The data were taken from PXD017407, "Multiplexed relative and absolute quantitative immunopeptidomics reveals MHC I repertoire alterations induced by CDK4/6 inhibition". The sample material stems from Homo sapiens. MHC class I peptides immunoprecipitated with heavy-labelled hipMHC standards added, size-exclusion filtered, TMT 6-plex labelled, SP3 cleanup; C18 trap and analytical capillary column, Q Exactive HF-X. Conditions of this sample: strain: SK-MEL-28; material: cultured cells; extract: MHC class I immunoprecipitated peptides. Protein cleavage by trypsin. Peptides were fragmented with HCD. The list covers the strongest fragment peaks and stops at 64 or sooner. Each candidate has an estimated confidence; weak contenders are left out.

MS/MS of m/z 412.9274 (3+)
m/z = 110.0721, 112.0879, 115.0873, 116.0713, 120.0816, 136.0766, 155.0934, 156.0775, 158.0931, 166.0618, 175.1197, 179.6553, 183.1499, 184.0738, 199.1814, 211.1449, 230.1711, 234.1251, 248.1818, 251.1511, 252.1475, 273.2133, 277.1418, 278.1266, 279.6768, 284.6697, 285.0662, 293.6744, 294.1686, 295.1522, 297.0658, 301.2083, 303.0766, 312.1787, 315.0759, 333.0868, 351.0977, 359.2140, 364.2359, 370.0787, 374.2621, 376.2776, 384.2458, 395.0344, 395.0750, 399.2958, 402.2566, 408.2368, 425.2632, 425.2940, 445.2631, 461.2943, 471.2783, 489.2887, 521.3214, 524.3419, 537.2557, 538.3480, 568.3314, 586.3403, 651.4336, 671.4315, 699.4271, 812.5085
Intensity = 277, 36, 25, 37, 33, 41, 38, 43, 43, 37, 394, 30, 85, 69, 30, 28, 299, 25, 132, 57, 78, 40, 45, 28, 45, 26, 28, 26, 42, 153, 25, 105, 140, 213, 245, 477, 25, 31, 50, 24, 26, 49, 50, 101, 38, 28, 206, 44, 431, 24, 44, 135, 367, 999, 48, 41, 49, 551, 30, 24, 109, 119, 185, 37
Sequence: [TMT6plex]-ATSPIIIHR (near certain)
Modifications: a TMT 6/10/11-plex tag on the N-terminus | Chemical formula: C53[13C]4H98N15[15N]O14 | Theoretical neutral mass: 1235.7553 Da | Error: +4.1 ppm | Share of listed intensity explained: 71% | Backbone bonds with an ion: 8 of 8 | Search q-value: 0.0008 | Species: Homo sapiens | Peptide ends: one end was not made by the enzyme
Fragment annotation: 110.0721 -> imm. H, 112.0879 -> imm. R-NH3, 158.0931 -> y(1)-NH3, 175.1197 -> y(1), 183.1499 -> internal PI-CO, 211.1449 -> internal PI, 230.1711 -> cleaved tag, 251.1511 -> internal IH, 273.2133 -> a(1), 294.1686 -> y(2)-H2O, 295.1522 -> y(2)-NH3, 301.2083 -> b(1), 312.1787 -> y(2), 364.2359 -> internal IIH, 374.2621 -> a(2), 384.2458 -> b(2)-H2O, 402.2566 -> b(2), 408.2368 -> y(3)-NH3, 425.2632 -> y(3), 461.2943 -> a(3), 471.2783 -> b(3)-H2O, 489.2887 -> b(3), 521.3214 -> y(4)-NH3, 538.3480 -> y(4), 568.3314 -> b(4)-H2O, 586.3403 -> b(4), 651.4336 -> y(5), 671.4315 -> a(5), 699.4271 -> b(5), 812.5085 -> b(6)